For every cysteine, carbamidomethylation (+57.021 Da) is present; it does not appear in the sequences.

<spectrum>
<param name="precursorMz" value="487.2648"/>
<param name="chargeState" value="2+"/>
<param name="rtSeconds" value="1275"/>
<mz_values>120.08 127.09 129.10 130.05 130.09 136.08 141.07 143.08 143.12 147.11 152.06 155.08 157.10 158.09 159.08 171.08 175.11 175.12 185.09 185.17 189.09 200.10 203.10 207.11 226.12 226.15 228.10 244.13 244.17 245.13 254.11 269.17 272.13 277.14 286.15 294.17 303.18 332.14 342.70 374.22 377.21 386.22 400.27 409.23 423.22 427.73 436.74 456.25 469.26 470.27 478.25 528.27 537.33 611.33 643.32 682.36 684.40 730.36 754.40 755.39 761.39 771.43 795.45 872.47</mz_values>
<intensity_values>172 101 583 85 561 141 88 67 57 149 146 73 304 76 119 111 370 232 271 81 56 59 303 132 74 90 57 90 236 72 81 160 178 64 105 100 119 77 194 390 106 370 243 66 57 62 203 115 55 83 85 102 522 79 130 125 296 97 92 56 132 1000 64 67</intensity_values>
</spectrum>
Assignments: y1 +K (147.11), y2 +P (244.17), y3 +R (400.27), y4 +H (537.33), y4++ (269.17), y5 +F (684.40), y5++ (342.70), y6 +S (771.43), y6++ (386.22), y7 +T (872.47), y7++ (436.74), b2 +TT (203.10), b6 (730.36), y1-H2O (129.10), y1-NH3 (130.09), y2-H2O (226.15), y6-NH3 (754.40), y6-H2O++ (377.21), y7-H2O++ (427.73), b2-H2O (185.09), b3-H2O (272.13), a2 (175.11), internal-TS-H2O (171.08), internal-TS (189.09), internal-HR (294.17), internal-SFHR (528.27), F immonium (120.08)
Proposed sequence: TTSFHRPK
Confidence: 0.99
PTMs: none
Error: +1.0 ppm
Bonds covered: 7 of 7

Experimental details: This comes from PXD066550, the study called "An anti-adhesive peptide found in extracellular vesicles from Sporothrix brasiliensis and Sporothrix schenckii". Sample organism: Sporothrix sp. Protease for the digest: trypsin. The fragmentation method was HCD, and the measurements were made on Orbitrap Exploris 480.